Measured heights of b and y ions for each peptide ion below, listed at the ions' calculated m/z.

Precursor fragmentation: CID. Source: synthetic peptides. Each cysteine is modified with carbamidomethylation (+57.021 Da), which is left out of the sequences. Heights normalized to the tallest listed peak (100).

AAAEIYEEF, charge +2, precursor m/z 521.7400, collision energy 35
m/z 166.086 | i 29.0 | assignment y(1)+
m/z 295.129 | i 15.8 | assignment y(2)+
m/z 424.171 | i 18.4 | assignment y(3)+
m/z 456.245 | i 5.3 | assignment b(5)+
m/z 587.235 | i 7.9 | assignment y(4)+
m/z 619.309 | i 5.3 | assignment b(6)+
m/z 748.351 | i 100.0 | assignment b(7)+
m/z 877.394 | i 47.4 | assignment b(8)+

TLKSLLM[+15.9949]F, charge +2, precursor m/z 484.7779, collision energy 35
m/z 166.086 | i 33.0 | assignment y(1)+
m/z 215.139 | i 31.0 | assignment b(2)+
m/z 215.637 | i 3.0 | assignment b(4)++
m/z 313.122 | i 47.0 | assignment y(2)+
m/z 328.721 | i 3.0 | assignment b(6)++
m/z 343.234 | i 9.0 | assignment b(3)+
m/z 377.712 | i 1.0 | assignment y(6)++
m/z 402.238 | i 96.0 | assignment b(7)++
m/z 426.206 | i 23.0 | assignment y(3)+
m/z 430.266 | i 3.0 | assignment b(4)+
m/z 434.254 | i 1.0 | assignment y(7)++
m/z 539.290 | i 2.0 | assignment y(4)+
m/z 543.350 | i 18.0 | assignment b(5)+
m/z 626.322 | i 20.0 | assignment y(5)+
m/z 656.434 | i 52.0 | assignment b(6)+
m/z 754.417 | i 100.0 | assignment y(6)+
m/z 803.470 | i 67.0 | assignment b(7)+

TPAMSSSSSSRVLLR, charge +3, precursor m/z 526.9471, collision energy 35
m/z 175.119 | i 1.0 | assignment y(1)+
m/z 199.108 | i 7.0 | assignment b(2)+
m/z 270.145 | i 8.0 | assignment b(3)+
m/z 401.287 | i 6.0 | assignment y(3)+
m/z 415.764 | i 1.0 | assignment y(7)++
m/z 459.280 | i 3.0 | assignment y(8)++
m/z 488.217 | i 4.0 | assignment b(5)+
m/z 500.355 | i 2.0 | assignment y(4)+
m/z 502.796 | i 7.0 | assignment y(9)++
m/z 546.312 | i 19.0 | assignment y(10)++
m/z 589.777 | i 70.0 | assignment b(12)++
m/z 646.319 | i 2.0 | assignment b(13)++
m/z 655.348 | i 59.0 | assignment y(12)++
m/z 656.457 | i 12.0 | assignment y(5)+
m/z 690.867 | i 100.0 | assignment y(13)++
m/z 739.393 | i 12.0 | assignment y(14)++

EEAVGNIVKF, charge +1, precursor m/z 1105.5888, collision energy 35
m/z 330.130 | i 4.0 | assignment b(3)+
m/z 393.250 | i 20.0 | assignment y(3)+
m/z 429.198 | i 6.0 | assignment b(4)+
m/z 486.219 | i 2.0 | assignment b(5)+
m/z 506.334 | i 12.0 | assignment y(4)+
m/z 600.262 | i 12.0 | assignment b(6)+
m/z 620.377 | i 26.0 | assignment y(5)+
m/z 677.398 | i 66.0 | assignment y(6)+
m/z 713.346 | i 74.0 | assignment b(7)+
m/z 776.466 | i 52.0 | assignment y(7)+
m/z 812.415 | i 74.0 | assignment b(8)+
m/z 847.504 | i 100.0 | assignment y(8)+
m/z 940.510 | i 26.0 | assignment b(9)+
m/z 976.546 | i 28.0 | assignment y(9)+

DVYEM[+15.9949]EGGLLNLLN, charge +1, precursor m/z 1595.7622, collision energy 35
m/z 783.287 | i 4.5 | assignment b(6)+
m/z 813.483 | i 13.6 | assignment y(8)+
m/z 897.329 | i 13.6 | assignment b(8)+
m/z 942.525 | i 9.1 | assignment y(9)+
m/z 1010.414 | i 54.5 | assignment b(9)+
m/z 1089.561 | i 13.6 | assignment y(10)+
m/z 1123.498 | i 72.7 | assignment b(10)+
m/z 1218.604 | i 9.1 | assignment y(11)+
m/z 1237.541 | i 36.4 | assignment b(11)+
m/z 1350.625 | i 100.0 | assignment b(12)+
m/z 1381.667 | i 9.1 | assignment y(12)+
m/z 1463.709 | i 50.0 | assignment b(13)+

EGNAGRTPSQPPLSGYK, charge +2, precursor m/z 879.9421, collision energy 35
m/z 310.176 | i 2.0 | assignment y(2)+
m/z 367.198 | i 2.0 | assignment y(3)+
m/z 454.230 | i 7.0 | assignment y(4)+
m/z 548.263 | i 1.0 | assignment b(11)++
m/z 567.314 | i 2.0 | assignment y(5)+
m/z 585.274 | i 4.0 | assignment b(6)+
m/z 587.809 | i 2.0 | assignment y(11)++
m/z 653.331 | i 1.0 | assignment b(13)++
m/z 664.366 | i 5.0 | assignment y(6)+
m/z 686.322 | i 4.0 | assignment b(7)+
m/z 694.370 | i 1.0 | assignment y(13)++
m/z 696.847 | i 2.0 | assignment b(14)++
m/z 725.358 | i 3.0 | assignment b(15)++
m/z 729.889 | i 3.0 | assignment y(14)++
m/z 761.419 | i 43.0 | assignment y(7)+
m/z 783.374 | i 2.0 | assignment b(8)+
m/z 786.910 | i 4.0 | assignment y(15)++
m/z 806.889 | i 11.0 | assignment b(16)++
m/z 815.421 | i 32.0 | assignment y(16)++
m/z 870.406 | i 100.0 | assignment b(9)+
m/z 976.510 | i 2.0 | assignment y(9)+
m/z 998.465 | i 42.0 | assignment b(10)+
m/z 1073.563 | i 7.0 | assignment y(10)+
m/z 1095.518 | i 4.0 | assignment b(11)+
m/z 1174.610 | i 4.0 | assignment y(11)+
m/z 1305.655 | i 7.0 | assignment b(13)+
m/z 1392.687 | i 4.0 | assignment b(14)+
m/z 1449.708 | i 3.0 | assignment b(15)+
m/z 1612.771 | i 3.0 | assignment b(16)+

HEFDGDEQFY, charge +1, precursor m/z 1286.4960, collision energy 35
m/z 414.177 | i 2.0 | assignment b(3)+
m/z 529.204 | i 22.0 | assignment b(4)+
m/z 586.251 | i 2.0 | assignment y(4)+
m/z 701.278 | i 36.0 | assignment y(5)+
m/z 758.299 | i 2.0 | assignment y(6)+
m/z 830.295 | i 23.0 | assignment b(7)+
m/z 873.326 | i 2.0 | assignment y(7)+
m/z 958.354 | i 50.0 | assignment b(8)+
m/z 1020.395 | i 17.0 | assignment y(8)+
m/z 1105.422 | i 100.0 | assignment b(9)+
m/z 1149.437 | i 4.0 | assignment y(9)+

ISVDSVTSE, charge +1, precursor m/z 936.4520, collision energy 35
m/z 300.192 | i 12.2 | assignment b(3)+
m/z 336.140 | i 63.3 | assignment y(3)+
m/z 415.219 | i 14.3 | assignment b(4)+
m/z 435.209 | i 20.4 | assignment y(4)+
m/z 502.251 | i 28.6 | assignment b(5)+
m/z 522.241 | i 26.5 | assignment y(5)+
m/z 601.319 | i 100.0 | assignment b(6)+
m/z 637.268 | i 22.4 | assignment y(6)+
m/z 702.367 | i 71.4 | assignment b(7)+
m/z 736.336 | i 93.9 | assignment y(7)+
m/z 789.399 | i 69.4 | assignment b(8)+
m/z 823.368 | i 32.6 | assignment y(8)+

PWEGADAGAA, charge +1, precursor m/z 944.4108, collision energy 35
m/z 284.139 | i 8.0 | assignment b(2)+
m/z 413.182 | i 25.0 | assignment b(3)+
m/z 470.203 | i 11.0 | assignment b(4)+
m/z 532.236 | i 7.0 | assignment y(7)+
m/z 541.241 | i 21.0 | assignment b(5)+
m/z 656.267 | i 100.0 | assignment b(6)+
m/z 661.279 | i 16.0 | assignment y(8)+
m/z 727.305 | i 45.0 | assignment b(7)+
m/z 784.326 | i 22.0 | assignment b(8)+
m/z 847.358 | i 8.0 | assignment y(9)+
m/z 855.363 | i 97.0 | assignment b(9)+

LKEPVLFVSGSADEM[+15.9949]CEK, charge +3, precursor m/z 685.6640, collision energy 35
m/z 234.644 | i 1.0 | assignment b(4)++
m/z 242.186 | i 7.0 | assignment b(2)+
m/z 276.155 | i 2.0 | assignment y(2)+
m/z 284.179 | i 2.0 | assignment b(5)++
m/z 356.636 | i 4.0 | assignment y(5)++
m/z 371.229 | i 10.0 | assignment b(3)+
m/z 414.149 | i 11.0 | assignment y(6)++
m/z 436.186 | i 13.0 | assignment y(3)+
m/z 449.668 | i 14.0 | assignment y(7)++
m/z 463.789 | i 22.0 | assignment b(8)++
m/z 468.282 | i 2.0 | assignment b(4)+
m/z 493.184 | i 13.0 | assignment y(8)++
m/z 507.305 | i 13.0 | assignment b(9)++
m/z 521.694 | i 14.0 | assignment y(9)++
m/z 535.816 | i 6.0 | assignment b(10)++
m/z 565.210 | i 42.0 | assignment y(10)++
m/z 567.350 | i 11.0 | assignment b(5)+
m/z 579.332 | i 21.0 | assignment b(11)++
m/z 583.221 | i 15.0 | assignment y(4)+
m/z 614.850 | i 52.0 | assignment b(12)++
m/z 672.364 | i 23.0 | assignment b(13)++
m/z 680.434 | i 4.0 | assignment b(6)+
m/z 712.264 | i 21.0 | assignment y(5)+
m/z 736.885 | i 5.0 | assignment b(14)++
m/z 744.821 | i 11.0 | assignment y(13)++
m/z 794.355 | i 3.0 | assignment y(14)++
m/z 810.403 | i 14.0 | assignment b(15)++
m/z 827.291 | i 100.0 | assignment y(6)+
m/z 842.881 | i 7.0 | assignment y(15)++
m/z 890.418 | i 11.0 | assignment b(16)++
m/z 898.328 | i 42.0 | assignment y(7)+
m/z 907.403 | i 8.0 | assignment y(16)++
m/z 926.571 | i 27.0 | assignment b(8)+
m/z 954.940 | i 15.0 | assignment b(17)++
m/z 971.450 | i 5.0 | assignment y(17)++
m/z 985.360 | i 22.0 | assignment y(8)+
m/z 1013.603 | i 13.0 | assignment b(9)+
m/z 1042.382 | i 28.0 | assignment y(9)+
m/z 1070.625 | i 5.0 | assignment b(10)+
m/z 1129.414 | i 33.0 | assignment y(10)+
m/z 1157.656 | i 2.0 | assignment b(11)+
m/z 1228.482 | i 3.0 | assignment y(11)+

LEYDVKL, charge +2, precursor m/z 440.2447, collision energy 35
m/z 132.102 | i 2.0 | assignment y(1)+
m/z 243.134 | i 49.0 | assignment b(2)+
m/z 260.197 | i 4.0 | assignment y(2)+
m/z 359.265 | i 19.0 | assignment y(3)+
m/z 374.697 | i 3.0 | assignment b(6)++
m/z 406.197 | i 3.0 | assignment b(3)+
m/z 474.292 | i 7.0 | assignment y(4)+
m/z 521.224 | i 12.0 | assignment b(4)+
m/z 620.293 | i 8.0 | assignment b(5)+
m/z 637.356 | i 100.0 | assignment y(5)+
m/z 748.388 | i 7.0 | assignment b(6)+
m/z 766.398 | i 7.0 | assignment y(6)+